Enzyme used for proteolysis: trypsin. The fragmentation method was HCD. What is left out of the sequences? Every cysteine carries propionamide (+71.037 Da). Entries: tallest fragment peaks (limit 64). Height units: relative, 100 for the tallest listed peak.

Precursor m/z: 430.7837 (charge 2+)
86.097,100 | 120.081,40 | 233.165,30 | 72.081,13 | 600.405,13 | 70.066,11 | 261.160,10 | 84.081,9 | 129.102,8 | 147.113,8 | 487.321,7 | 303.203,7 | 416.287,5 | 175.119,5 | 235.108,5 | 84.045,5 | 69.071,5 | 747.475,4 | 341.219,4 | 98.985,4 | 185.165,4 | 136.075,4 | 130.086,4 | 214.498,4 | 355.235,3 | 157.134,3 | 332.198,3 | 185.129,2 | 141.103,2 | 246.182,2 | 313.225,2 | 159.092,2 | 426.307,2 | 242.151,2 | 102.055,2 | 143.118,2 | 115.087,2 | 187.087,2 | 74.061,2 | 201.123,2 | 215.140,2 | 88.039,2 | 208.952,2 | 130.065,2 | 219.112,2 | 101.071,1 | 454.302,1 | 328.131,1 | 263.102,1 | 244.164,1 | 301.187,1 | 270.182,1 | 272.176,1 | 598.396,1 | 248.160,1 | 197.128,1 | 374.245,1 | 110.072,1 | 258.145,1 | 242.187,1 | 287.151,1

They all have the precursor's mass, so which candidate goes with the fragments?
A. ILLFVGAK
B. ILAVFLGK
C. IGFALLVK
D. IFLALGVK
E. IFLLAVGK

IFLALGVK, choice D.

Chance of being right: 0.99
Annotation: {"imm. L/I": 86.097, "imm. F": 120.081, "a2": 233.165, "imm. V": 72.081, "y6": 600.405, "b2": 261.160, "imm. K-NH3": 84.081, "y1-H2O": 129.102, "y1": 147.113, "y5": 487.321, "y3": 303.203, "y4": 416.287, "y7": 747.475, "internal-ALGV": 341.219, "y1-NH3": 130.086, "internal-LALG": 355.235, "internal-LA-CO": 157.134, "internal-FLA": 332.198, "internal-LA": 185.129, "y2": 246.182, "internal-ALG": 242.151, "y5^2": 244.164, "internal-LGV": 270.182, "b3": 374.245}